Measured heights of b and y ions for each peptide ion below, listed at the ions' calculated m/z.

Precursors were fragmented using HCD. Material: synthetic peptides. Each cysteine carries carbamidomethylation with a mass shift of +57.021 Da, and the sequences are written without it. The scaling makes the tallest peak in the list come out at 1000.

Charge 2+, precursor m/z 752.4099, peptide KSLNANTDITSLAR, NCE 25
mass 175.119, height 351, id y1 | mass 216.134, height 193, id b2 | mass 246.156, height 140, id y2 | mass 329.218, height 281, id b3 | mass 359.240, height 105, id y3
mass 446.272, height 158, id y4 | mass 514.298, height 298, id b5 | mass 547.320, height 438, id y5 | mass 588.304, height 70, id y11^2 | mass 628.341, height 123, id b6
mass 644.846, height 158, id y12^2 | mass 660.404, height 684, id y6 | mass 688.362, height 281, id y13^2 | mass 729.389, height 123, id b7 | mass 775.431, height 526, id y7
mass 844.416, height 649, id b8 | mass 876.479, height 631, id y8 | mass 957.500, height 175, id b9 | mass 990.521, height 1000, id y9 | mass 1061.559, height 807, id y10
mass 1175.601, height 772, id y11 | mass 1288.686, height 351, id y12 | mass 1329.701, height 105, id b13 | mass 1375.718, height 562, id y13

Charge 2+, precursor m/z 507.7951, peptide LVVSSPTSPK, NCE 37
mass 147.113, height 60, id y1 | mass 213.160, height 750, id b2 | mass 244.166, height 520, id y2 | mass 265.153, height 20, id y5^2 | mass 308.669, height 10, id y6^2
mass 312.228, height 30, id b3 | mass 331.198, height 280, id y3 | mass 432.245, height 40, id y4 | mass 529.298, height 520, id y5 | mass 616.330, height 280, id y6
mass 703.362, height 660, id y7 | mass 802.430, height 1000, id y8 | mass 901.499, height 90, id y9

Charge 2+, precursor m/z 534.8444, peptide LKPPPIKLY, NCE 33
mass 182.081, height 80, id y1 | mass 242.186, height 160, id b2 | mass 295.165, height 40, id y2 | mass 317.202, height 40, id y5^2 | mass 323.718, height 50, id b6^2
mass 339.239, height 50, id b3 | mass 365.729, height 370, id y6^2 | mass 414.255, height 1000, id y7^2 | mass 423.260, height 50, id y3 | mass 436.292, height 100, id b4
mass 478.302, height 20, id y8^2 | mass 533.345, height 160, id b5 | mass 633.397, height 190, id y5 | mass 646.429, height 100, id b6 | mass 730.450, height 440, id y6
mass 827.503, height 780, id y7

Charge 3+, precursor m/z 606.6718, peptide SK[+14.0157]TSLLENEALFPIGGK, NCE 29
mass 147.113, height 20, id y1 | mass 204.134, height 20, id y2 | mass 230.150, height 70, id b2 | mass 236.150, height 60, id y5^2 | mass 261.156, height 240, id y3
mass 309.684, height 70, id y6^2 | mass 322.703, height 20, id b6^2 | mass 331.198, height 30, id b3 | mass 374.240, height 40, id y4 | mass 387.224, height 30, id b7^2
mass 418.230, height 30, id b4 | mass 444.245, height 70, id b8^2 | mass 471.293, height 1000, id y5 | mass 508.767, height 290, id b9^2 | mass 531.314, height 280, id b5
mass 544.285, height 60, id b10^2 | mass 618.361, height 970, id y6 | mass 644.398, height 350, id b6 | mass 731.445, height 710, id y7 | mass 773.440, height 370, id b7
mass 802.482, height 580, id y8 | mass 887.483, height 220, id b8 | mass 931.525, height 110, id y9 | mass 1016.526, height 120, id b9 | mass 1045.568, height 100, id y10
mass 1087.563, height 210, id b10 | mass 1174.610, height 20, id y11 | mass 1200.647, height 70, id b11

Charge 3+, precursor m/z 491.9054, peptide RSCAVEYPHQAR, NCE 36
mass 175.119, height 170, id y1 | mass 202.589, height 60, id b3^2 | mass 238.108, height 20, id b4^2 | mass 244.140, height 10, id b2 | mass 246.156, height 100, id y2
mass 256.140, height 310, id y4^2 | mass 287.642, height 20, id b5^2 | mass 304.667, height 300, id y5^2 | mass 352.163, height 20, id b6^2 | mass 374.215, height 320, id y3
mass 386.198, height 20, id y6^2 | mass 404.171, height 170, id b3 | mass 475.208, height 480, id b4 | mass 511.274, height 510, id y4 | mass 574.277, height 420, id b5
mass 608.326, height 1000, id y5 | mass 703.319, height 990, id b6 | mass 771.390, height 140, id y6 | mass 866.383, height 220, id b7 | mass 900.432, height 120, id y7

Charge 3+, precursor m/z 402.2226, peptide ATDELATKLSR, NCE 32
mass 173.092, height 130, id b2 | mass 175.119, height 510, id y1 | mass 252.169, height 30, id y4^2 | mass 262.151, height 140, id y2 | mass 302.692, height 100, id y5^2
mass 338.211, height 160, id y6^2 | mass 375.235, height 300, id y3 | mass 394.753, height 190, id y7^2 | mass 459.274, height 120, id y8^2 | mass 503.330, height 280, id y4
mass 516.788, height 230, id y9^2 | mass 567.312, height 90, id y10^2 | mass 604.378, height 650, id y5 | mass 675.415, height 1000, id y6 | mass 788.499, height 320, id y7
mass 917.541, height 100, id y8

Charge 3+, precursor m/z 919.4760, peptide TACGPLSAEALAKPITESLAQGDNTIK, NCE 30
mass 147.113, height 148, id y1 | mass 173.092, height 558, id b2 | mass 260.197, height 131, id y2 | mass 333.123, height 279, id b3 | mass 361.245, height 49, id y3
mass 390.144, height 148, id b4 | mass 475.287, height 312, id y4 | mass 590.314, height 66, id y5 | mass 600.281, height 49, id b6 | mass 647.336, height 623, id y6
mass 687.313, height 49, id b7 | mass 743.891, height 213, id y14^2 | mass 758.350, height 229, id b8 | mass 775.394, height 361, id y7 | mass 807.938, height 197, id y15^2
mass 843.457, height 148, id y16^2 | mass 846.432, height 803, id y8 | mass 899.456, height 164, id b18^2 | mass 899.999, height 115, id y17^2 | mass 935.518, height 164, id y18^2
mass 958.430, height 49, id b10 | mass 959.516, height 180, id y9 | mass 1000.039, height 197, id y19^2 | mass 1035.557, height 312, id y20^2 | mass 1046.548, height 426, id y10
mass 1079.073, height 394, id y21^2 | mass 1141.570, height 33, id b23^2 | mass 1175.590, height 246, id y11 | mass 1184.142, height 229, id y23^2 | mass 1212.653, height 394, id y24^2
mass 1276.638, height 377, id y12 | mass 1292.668, height 164, id y25^2 | mass 1486.775, height 1000, id y14 | mass 1614.870, height 66, id y15 | mass 1685.907, height 49, id y16